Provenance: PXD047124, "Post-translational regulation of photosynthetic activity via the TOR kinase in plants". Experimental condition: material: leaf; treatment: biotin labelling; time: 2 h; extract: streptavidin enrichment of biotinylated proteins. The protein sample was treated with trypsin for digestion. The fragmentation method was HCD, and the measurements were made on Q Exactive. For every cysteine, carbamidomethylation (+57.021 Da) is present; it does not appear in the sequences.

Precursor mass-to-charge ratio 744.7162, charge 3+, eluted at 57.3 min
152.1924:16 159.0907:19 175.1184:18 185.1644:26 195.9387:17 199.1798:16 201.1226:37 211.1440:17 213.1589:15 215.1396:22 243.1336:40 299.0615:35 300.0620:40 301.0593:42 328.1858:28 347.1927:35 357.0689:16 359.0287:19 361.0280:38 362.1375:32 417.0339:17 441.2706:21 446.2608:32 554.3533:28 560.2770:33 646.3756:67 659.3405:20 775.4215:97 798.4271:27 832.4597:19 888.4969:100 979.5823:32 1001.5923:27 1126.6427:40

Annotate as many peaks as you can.
185.1644,a2
201.1226,int. SL
213.1589,b2
215.1396,int. LE-CO
243.1336,int. LE
328.1858,b3
347.1927,y3
441.2706,b4
446.2608,y4
554.3533,b5
646.3756,y6
775.4215,y7
798.4271,b7
888.4969,y8
1001.5923,y9

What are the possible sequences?
VLDLLEDACDSLLESIVAEK
Confidence: 0.99

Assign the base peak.
m/z 888.4969: y8, the last 8 residues (LESIVAEK), charge 1+.

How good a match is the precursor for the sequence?
By calculation the m/z is 744.7154, which means an error of +1.1 ppm.